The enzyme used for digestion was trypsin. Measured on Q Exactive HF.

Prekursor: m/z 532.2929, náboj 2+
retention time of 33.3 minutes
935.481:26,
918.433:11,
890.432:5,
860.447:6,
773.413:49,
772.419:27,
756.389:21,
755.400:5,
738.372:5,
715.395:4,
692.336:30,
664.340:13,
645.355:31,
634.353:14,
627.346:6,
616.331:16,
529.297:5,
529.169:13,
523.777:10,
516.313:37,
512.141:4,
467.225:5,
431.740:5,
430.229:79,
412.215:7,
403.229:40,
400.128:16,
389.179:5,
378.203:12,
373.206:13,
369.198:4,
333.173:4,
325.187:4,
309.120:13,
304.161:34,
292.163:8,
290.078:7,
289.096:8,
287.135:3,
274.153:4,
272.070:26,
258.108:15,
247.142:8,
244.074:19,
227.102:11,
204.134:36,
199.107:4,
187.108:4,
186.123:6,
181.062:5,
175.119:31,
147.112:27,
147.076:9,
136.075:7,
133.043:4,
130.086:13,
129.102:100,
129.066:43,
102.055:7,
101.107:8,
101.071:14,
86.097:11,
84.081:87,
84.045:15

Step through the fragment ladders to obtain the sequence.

The precursor, m/z 532.2929 with charge state 2+, has neutral mass 1062.571 Da.

y ladder, starting at 19.018 for water plus a proton, read from the C-terminus:
y1 147.112: +128.094 = K
y2 204.134: +57.022 = G
y3 333.173: +129.039 = E
y4 430.229: +97.056 = P
y5 529.297: +99.068 = V
y6 616.331: +87.034 = S
y7 715.395: +99.064 = V
y8 772.419: +57.024 = G
y9 935.481: +163.062 = Y
Spacing between the final y ion and MH+: 128.10 = K

b ladder as read from the N-terminus, with a proton (1.007) as the base:
b2 292.163: +291.156 = maybe K + Y; order not shown
b? 634.353: +342.190 = maybe R + W; order not shown
b? 860.447: +226.094 = maybe E + P; order not shown
Step from the last b ion to MH+ less water: 185.12 = maybe G + K; order not shown

The peptide assignment is KYGVSVPEGK, for which the calculated mass is 1062.571 Da.

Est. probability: 99%
Ion assignments: 84.045 (imm E-H2O), 84.081 (imm K-NH3), 101.107 (a1), 102.055 (imm E), 129.102 (y1-H2O), 130.086 (y1-NH3), 136.075 (imm Y), 147.112 (y1), 186.123 (y2-H2O), 187.108 (y2-NH3), 204.134 (y2), 274.153 (b2-H2O), 292.163 (b2), 333.173 (y3), 378.203 (y8-NH3++), 412.215 (y4-H2O), 430.229 (y4), 523.777 (prec-NH3++), 529.297 (y5), 616.331 (y6), 634.353 (b6), 715.395 (y7), 755.400 (y8-NH3), 772.419 (y8), 860.447 (b8), 935.481 (y9)
Probably co-isolated: EC(cam)QELVER (2+), giving 175.119 (y1), 290.078 (b2), 304.161 (y2), 403.229 (y3), 516.313 (y4), 645.355 (y5), 773.413 (y6)